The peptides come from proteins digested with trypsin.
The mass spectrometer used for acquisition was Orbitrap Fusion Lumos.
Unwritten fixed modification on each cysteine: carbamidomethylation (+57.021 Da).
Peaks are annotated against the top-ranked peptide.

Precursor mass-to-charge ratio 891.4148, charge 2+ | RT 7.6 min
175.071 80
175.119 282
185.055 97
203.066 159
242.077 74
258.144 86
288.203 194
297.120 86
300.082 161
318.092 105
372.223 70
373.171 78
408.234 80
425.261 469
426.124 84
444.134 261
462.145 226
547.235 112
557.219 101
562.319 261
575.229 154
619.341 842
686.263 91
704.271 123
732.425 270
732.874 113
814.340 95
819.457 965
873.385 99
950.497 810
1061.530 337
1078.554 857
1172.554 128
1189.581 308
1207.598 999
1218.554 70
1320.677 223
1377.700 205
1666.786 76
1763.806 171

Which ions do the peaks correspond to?
y1	175.119
y2	288.203
y3	425.261
y4	562.319
y5	619.341
y6	732.425
y7	819.457
y8	950.497
y9	1078.554
y10	1207.598
y11	1320.677
y12	1377.700
y13(2+)	732.874
y15	1666.786
b2	203.066
b3	318.092
b5	462.145
b6	575.229
b7	704.271
y3-NH3	408.234
y9-NH3	1061.530
y10-H2O	1189.581
b2-H2O	185.055
b3-H2O	300.082
b5-H2O	444.134
b6-H2O	557.219
b7-H2O	686.263
a2	175.071
a6	547.235
internal SGL	258.144
internal DSGL	373.171

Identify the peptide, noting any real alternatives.
DSDSGLEQMSIGHHIR [0.99]